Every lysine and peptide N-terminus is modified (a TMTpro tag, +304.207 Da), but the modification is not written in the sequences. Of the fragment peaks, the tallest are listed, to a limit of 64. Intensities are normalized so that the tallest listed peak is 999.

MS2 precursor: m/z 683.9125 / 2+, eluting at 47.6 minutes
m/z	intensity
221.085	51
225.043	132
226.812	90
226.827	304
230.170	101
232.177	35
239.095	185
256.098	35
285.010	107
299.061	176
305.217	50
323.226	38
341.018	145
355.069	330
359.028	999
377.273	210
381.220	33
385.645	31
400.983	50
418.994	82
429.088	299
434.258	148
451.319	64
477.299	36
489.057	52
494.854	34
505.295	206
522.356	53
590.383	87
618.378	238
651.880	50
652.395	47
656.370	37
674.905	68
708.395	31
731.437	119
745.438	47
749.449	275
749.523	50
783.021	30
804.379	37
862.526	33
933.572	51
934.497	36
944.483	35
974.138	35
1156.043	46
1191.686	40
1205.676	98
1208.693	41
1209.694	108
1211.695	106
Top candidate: EALP[+15.9949]NAK [speculative]
Precursor neutral mass: 1365.810 Da
Assignments: y1+ = 451.319; y2+ = 522.356; y4+ = 749.449; y5+ = 862.526; y6+ = 933.572; b1+ = 434.258; b2+ = 505.295; b3+ = 618.378; b4+ = 731.437; a2+ = 477.299; a3+ = 590.383; precursor-H2O++ = 674.905; tag ion = 305.217

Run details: Protease: trypsin. Acquired on Orbitrap Fusion Lumos.